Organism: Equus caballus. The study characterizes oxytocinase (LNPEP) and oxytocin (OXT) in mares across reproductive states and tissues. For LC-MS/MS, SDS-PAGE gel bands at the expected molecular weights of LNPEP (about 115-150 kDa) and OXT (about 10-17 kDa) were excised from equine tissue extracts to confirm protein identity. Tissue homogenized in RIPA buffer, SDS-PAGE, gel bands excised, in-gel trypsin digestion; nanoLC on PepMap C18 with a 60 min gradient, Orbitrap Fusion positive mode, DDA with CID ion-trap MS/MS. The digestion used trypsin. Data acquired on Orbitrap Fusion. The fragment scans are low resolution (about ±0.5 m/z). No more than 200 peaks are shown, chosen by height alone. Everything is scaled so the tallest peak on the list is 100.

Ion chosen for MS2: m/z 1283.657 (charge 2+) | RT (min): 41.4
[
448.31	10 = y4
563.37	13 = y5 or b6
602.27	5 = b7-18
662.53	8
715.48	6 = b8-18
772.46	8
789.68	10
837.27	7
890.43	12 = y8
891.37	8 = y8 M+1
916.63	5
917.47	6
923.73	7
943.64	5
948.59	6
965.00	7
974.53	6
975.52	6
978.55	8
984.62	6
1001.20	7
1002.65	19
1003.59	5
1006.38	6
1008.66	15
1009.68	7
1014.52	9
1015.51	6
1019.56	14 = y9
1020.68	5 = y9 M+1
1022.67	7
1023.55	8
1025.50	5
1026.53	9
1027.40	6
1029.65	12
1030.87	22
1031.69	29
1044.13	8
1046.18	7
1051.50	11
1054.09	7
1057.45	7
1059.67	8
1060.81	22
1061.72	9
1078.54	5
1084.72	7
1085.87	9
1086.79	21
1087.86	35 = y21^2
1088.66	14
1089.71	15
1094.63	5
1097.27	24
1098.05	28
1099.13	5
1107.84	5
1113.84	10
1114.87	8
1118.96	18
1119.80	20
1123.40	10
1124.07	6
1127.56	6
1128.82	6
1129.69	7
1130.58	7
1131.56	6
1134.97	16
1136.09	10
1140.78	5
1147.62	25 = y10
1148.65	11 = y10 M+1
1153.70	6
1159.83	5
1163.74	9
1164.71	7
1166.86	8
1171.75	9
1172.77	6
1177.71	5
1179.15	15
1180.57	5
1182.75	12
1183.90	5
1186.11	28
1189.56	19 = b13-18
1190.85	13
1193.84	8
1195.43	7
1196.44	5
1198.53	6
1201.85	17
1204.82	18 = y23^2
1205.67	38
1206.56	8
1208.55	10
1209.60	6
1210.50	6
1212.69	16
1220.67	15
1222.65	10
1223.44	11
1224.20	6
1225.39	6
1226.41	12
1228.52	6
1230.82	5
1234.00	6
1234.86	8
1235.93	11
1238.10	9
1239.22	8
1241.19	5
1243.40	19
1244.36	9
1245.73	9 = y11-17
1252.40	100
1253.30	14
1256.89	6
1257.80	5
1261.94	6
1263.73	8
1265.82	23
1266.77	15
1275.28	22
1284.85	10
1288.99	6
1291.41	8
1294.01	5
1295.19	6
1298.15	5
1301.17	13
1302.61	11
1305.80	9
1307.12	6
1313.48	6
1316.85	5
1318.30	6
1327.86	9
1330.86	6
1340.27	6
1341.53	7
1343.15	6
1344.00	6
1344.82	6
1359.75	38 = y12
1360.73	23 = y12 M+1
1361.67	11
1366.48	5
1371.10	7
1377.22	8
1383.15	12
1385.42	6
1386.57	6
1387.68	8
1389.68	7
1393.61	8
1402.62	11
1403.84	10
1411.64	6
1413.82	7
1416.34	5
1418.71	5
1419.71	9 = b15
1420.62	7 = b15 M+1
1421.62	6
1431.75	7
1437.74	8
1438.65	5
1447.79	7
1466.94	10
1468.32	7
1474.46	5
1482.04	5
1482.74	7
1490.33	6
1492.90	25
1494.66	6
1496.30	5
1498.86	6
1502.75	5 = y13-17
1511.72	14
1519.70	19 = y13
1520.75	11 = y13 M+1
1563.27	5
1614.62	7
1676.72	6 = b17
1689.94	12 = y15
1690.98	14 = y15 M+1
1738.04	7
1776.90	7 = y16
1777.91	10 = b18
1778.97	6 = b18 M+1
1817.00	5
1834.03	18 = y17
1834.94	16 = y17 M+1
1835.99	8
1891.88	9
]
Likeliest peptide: SAYALGGLGSGLC[+57.0215]PDKETLLDLSTK
Estimated confidence: confident
Formula: C111H184N28O39S; Explained intensity: 19%; Backbone bonds with an ion: 12 of 24; Protein match: Carbamoyl-phosphate synthase [ammonia], mitochondrial (CPS1, A0A5F5PLR6); Protein's organism: Equus caballus; Stretches of unproven order: S1-A2, Y3-A4, L5-L8, G11-L12, P14-D15, L19-D21, L22-K25